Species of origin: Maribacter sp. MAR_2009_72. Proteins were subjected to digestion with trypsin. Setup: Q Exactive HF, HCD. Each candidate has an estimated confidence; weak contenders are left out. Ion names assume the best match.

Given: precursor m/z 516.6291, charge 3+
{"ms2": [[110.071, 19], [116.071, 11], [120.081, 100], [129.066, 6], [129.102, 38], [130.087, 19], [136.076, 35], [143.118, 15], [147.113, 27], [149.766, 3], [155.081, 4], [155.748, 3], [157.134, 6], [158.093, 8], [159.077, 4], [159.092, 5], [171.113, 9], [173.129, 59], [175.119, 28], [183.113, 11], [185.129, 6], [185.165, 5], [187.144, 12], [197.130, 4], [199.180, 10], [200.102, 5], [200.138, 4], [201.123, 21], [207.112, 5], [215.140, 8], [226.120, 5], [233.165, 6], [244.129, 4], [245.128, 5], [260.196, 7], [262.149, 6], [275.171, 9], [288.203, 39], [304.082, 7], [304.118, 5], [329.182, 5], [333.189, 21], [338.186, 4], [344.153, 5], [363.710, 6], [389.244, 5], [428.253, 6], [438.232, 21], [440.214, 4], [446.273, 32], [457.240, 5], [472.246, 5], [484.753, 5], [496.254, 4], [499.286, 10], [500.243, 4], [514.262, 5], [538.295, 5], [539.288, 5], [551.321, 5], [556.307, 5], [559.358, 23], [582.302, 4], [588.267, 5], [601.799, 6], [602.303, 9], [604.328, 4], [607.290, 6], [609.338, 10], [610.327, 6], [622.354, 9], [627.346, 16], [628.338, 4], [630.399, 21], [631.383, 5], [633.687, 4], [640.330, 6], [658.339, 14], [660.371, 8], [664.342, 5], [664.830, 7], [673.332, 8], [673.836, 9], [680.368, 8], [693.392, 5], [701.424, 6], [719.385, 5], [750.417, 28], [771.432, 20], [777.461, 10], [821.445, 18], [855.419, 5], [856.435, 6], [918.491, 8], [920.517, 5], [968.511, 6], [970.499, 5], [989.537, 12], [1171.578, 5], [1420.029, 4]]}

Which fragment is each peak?
imm F 120.081, y1-17 158.093, y1 175.119, y2-17 245.128, y2 262.149, y3 333.189, y4 446.273, b4 472.246, y5 559.358, y6 630.399, b6-18 640.330, b6 658.339, b7 771.432, y7 777.461, b8 918.491, b9 989.537

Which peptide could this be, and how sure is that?
KLDDSVLFAILASR - almost certain

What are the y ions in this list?
y1, y2, y3, y4, y5, y6 and y7.

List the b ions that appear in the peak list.
b4, b6, b7, b8 and b9.